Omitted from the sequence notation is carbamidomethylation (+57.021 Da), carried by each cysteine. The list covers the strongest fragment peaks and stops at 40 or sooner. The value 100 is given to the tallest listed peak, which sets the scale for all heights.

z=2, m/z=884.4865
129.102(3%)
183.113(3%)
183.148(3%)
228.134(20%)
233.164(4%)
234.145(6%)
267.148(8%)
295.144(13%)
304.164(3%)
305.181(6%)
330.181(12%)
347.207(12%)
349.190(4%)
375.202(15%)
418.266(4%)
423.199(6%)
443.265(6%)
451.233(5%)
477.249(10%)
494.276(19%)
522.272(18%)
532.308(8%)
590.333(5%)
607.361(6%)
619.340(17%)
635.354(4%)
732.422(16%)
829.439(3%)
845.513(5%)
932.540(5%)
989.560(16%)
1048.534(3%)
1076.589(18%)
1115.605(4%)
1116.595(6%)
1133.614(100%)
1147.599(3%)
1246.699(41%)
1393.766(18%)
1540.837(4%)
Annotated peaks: 129.102 y1-H2O, 228.134 b3, 234.145 y2, 267.148 internal FF-CO, 295.144 internal FF, 304.164 internal GVF, 305.181 y3, 347.207 a4, 375.202 b4, 418.266 y4, 451.233 internal GVFF, 494.276 a5, 522.272 b5, 532.308 y5, 607.361 a6, 619.340 y6, 635.354 b6, 732.422 y7, 845.513 y8, 932.540 y9, 989.560 y10, 1076.589 y11, 1115.605 y12-H2O, 1116.595 y12-NH3, 1133.614 y12, 1246.699 y13, 1393.766 y14, 1540.837 y15
Best match: AGVFFIGSGSILSNLASK
Estimated confidence: very high
Runners-up: none in contention
Elemental formula: C81H130N20O24
Mass error: +1.0 ppm
Matched intensity: 87%
Backbone bonds with an ion: 14 of 17
From protein: Thrombospondin type 3 repeat-containing protein (SAMN05444388_10561, A0A1M5NM96)
Protein positions: 419-436
Observed mass: 1766.958 Da
Order not shown by the fragments: A1-V3, S17-K18

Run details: The material is from Flavobacterium johnsoniae. Experimental condition: strain: CJ1827 (streptomycin-resistant derivative of ATCC 17061); material: cell lysate; medium: Casitone Yeast Extract (CYE); extract: anti-GFP co-immunoprecipitation after DSSO cross-linking. The peptides come from proteins digested with trypsin. Instrument used: Q Exactive Plus. Peaks come from MaxQuant's processed lists, in which most multiply charged fragments are given as 1+.